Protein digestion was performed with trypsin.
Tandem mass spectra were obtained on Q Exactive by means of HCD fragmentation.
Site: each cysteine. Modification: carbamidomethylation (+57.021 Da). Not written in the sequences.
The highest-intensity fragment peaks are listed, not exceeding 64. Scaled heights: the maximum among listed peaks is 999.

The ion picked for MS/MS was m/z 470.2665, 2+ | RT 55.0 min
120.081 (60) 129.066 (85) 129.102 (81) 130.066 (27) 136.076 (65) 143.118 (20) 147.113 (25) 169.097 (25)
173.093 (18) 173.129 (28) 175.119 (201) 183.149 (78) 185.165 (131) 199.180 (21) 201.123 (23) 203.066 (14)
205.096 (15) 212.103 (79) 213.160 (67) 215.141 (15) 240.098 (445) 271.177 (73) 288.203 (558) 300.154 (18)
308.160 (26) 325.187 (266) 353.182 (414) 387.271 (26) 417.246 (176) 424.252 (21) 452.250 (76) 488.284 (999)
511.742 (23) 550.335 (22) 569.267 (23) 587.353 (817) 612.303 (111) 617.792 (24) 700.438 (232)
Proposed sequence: (-17.03)-QQIVAELR - 99%
Elemental formula: C41H70N12O13 | Monoisotopic mass: 938.5185 Da | Mass error: -0.1 ppm | Cleavages seen: 6 of 7
Peak labels: [(175.12, "y1"), (185.17, "int IV-CO"), (212.10, "a2"), (213.16, "int IV"), (240.10, "b2"), (271.18, "y2-NH3"), (288.20, "y2"), (300.15, "int VAE"), (325.19, "a3"), (353.18, "b3"), (417.25, "y3"), (452.25, "b4"), (488.28, "y4"), (587.35, "y5"), (700.44, "y6")]